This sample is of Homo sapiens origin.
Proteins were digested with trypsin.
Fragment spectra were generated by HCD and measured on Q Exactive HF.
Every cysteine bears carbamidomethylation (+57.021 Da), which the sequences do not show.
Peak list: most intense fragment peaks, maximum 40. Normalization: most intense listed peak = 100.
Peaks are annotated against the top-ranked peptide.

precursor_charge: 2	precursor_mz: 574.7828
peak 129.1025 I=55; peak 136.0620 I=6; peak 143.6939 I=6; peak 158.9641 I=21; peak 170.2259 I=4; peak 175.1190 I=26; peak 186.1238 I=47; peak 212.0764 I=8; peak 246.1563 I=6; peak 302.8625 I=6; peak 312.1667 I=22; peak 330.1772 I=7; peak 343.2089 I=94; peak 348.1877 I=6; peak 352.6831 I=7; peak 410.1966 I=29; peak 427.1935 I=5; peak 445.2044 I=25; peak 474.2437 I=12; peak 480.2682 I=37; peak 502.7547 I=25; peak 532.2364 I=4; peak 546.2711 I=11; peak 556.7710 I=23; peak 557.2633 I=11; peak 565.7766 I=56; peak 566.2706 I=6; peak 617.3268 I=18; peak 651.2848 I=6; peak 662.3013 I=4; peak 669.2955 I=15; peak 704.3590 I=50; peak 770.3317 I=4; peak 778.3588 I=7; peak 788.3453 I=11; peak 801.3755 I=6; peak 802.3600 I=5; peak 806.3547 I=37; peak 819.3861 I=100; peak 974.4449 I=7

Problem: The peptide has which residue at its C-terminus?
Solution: Residue: arginine (R).

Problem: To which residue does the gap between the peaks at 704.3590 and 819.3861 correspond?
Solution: The distance between the peaks is 115.0271, which fits the residue mass of aspartate (D), 115.0269.

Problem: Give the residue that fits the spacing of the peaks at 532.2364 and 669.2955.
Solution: With a residue mass of 137.0589, histidine (H) matches the gap of 137.0591.

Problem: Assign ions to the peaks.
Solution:
- y1 +R, 175.1190
- y2 +A, 246.1563
- y3 +P, 343.2089
- y4 +H, 480.2682
- y5 +H, 617.3268
- y6 +S, 704.3590
- y6^2, 352.6831
- y7 +D, 819.3861
- y7^2, 410.1966
- y8^2 +K, 474.2437
- y9^2 +G, 502.7547
- y10^2 +S, 546.2711
- b4, 330.1772
- b5 +D, 445.2044
- b6 +S, 532.2364
- b7 +H, 669.2955
- b8 +H, 806.3547
- b10 +PA, 974.4449
- y7-18, 801.3755
- y7-17, 802.3600
- b4-18, 312.1667
- b5-18, 427.1935
- b7-18, 651.2848
- b8-18, 788.3453
- a8, 778.3588
- precursor-18^2, 565.7766
- precursor-17^2, 566.2706
- internal-GK, 186.1238

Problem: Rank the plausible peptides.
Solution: {"GSGKDSHHPAR": 0.99}